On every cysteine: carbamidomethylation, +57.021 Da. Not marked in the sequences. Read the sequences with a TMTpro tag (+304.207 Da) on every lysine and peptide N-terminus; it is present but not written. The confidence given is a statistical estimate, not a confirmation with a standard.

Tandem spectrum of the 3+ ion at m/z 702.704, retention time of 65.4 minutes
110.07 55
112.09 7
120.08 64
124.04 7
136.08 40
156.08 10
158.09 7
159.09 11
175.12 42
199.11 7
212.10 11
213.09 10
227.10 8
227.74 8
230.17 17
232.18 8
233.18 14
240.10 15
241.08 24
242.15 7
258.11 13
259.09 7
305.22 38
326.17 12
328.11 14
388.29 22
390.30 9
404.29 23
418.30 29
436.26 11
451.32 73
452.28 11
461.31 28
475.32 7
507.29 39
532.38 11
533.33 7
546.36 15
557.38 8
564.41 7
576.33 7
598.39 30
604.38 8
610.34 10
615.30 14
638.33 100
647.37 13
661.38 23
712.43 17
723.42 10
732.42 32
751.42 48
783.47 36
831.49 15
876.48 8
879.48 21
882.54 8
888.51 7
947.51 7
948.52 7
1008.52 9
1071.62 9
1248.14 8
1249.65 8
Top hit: MAMIQEEEQNFK [firm, 99%]
Elemental formula: C79[13C]14H150N18[15N]4O28S2
Calculated mass: 2105.0782 Da
Explained intensity: 39%
Backbone bonds with an ion: 9 of 11
From protein: Probable E3 ubiquitin-protein ligase TRIML2 (TRIML2, Q8N7C3)
Residues the ladder does not order: E7-Q9
What each peak is: F immonium 120.08 | tag ion 305.22 | b1 436.26 | y1 451.32 | b2 507.29 | y2 598.39 | a3 610.34 | b3 638.33 | y3 712.43 | a4 723.42 | b4 751.42 | b5 879.48 | b6 1008.52

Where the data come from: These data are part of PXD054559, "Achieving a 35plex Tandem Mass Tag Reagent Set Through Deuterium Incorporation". Sample species: Homo sapiens. Experimental condition: material: cells. Proteins were proteolysed with trypsin. Fragmentation: HCD.